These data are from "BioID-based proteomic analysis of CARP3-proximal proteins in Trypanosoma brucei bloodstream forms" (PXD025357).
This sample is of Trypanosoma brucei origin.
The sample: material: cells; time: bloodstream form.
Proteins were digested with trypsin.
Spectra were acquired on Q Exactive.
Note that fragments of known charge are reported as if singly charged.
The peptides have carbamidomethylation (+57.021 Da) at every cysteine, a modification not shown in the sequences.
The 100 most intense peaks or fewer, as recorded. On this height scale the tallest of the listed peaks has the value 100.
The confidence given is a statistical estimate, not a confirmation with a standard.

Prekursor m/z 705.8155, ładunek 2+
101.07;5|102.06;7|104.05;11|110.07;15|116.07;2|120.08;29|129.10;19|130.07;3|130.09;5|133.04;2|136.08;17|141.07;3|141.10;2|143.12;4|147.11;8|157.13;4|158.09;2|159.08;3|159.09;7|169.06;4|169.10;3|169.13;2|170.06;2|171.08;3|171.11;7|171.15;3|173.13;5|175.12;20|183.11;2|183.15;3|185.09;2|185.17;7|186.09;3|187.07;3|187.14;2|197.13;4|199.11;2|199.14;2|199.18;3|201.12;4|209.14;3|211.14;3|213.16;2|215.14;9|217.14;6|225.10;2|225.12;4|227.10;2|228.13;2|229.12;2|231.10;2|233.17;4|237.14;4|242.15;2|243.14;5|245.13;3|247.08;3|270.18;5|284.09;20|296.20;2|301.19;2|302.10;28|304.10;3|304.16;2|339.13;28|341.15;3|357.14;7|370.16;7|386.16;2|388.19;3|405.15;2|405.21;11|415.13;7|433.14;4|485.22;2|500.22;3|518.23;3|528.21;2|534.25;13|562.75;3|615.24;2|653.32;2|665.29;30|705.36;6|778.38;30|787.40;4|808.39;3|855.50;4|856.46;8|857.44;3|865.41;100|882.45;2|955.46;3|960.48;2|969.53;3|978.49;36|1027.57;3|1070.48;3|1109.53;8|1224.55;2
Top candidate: EGDMLSLMETER (prob. 0.99)
Mods: none; Calculated mass: 1409.6167 Da; Matched intensity: 53%; Cleavages seen: 10 of 11; From protein: 40S ribosomal protein S33, putative (Tb07.8P12.320, Q57U30); Protein positions: 86-97; Neutral mass: 1409.616 Da; Residues the ladder does not order: E1-G2
Matched peaks:
- a1, 102.06
- imm. M, 104.05
- y1-NH3, 158.09
- a2, 159.08
- b2-H2O, 169.06
- int. LS-CO, 173.13
- y1, 175.12
- int. LS-H2O, 183.11
- b2, 187.07
- int. LS, 201.12
- int. ML-CO, 217.14
- int. ET, 231.10
- int. ML, 245.13
- int. DM, 247.08
- b3-H2O, 284.09
- b3, 302.10
- int. GDM, 304.10
- y2, 304.16
- y3-NH3, 388.19
- a4, 405.15
- y3, 405.21
- b4-H2O, 415.13
- b4, 433.14
- b5-H2O, 528.21
- y4, 534.25
- b6-H2O, 615.24
- y5, 665.29
- y6, 778.38
- y7, 865.41
- y8-H2O, 960.48
- y8, 978.49
- y9, 1109.53
- y10, 1224.55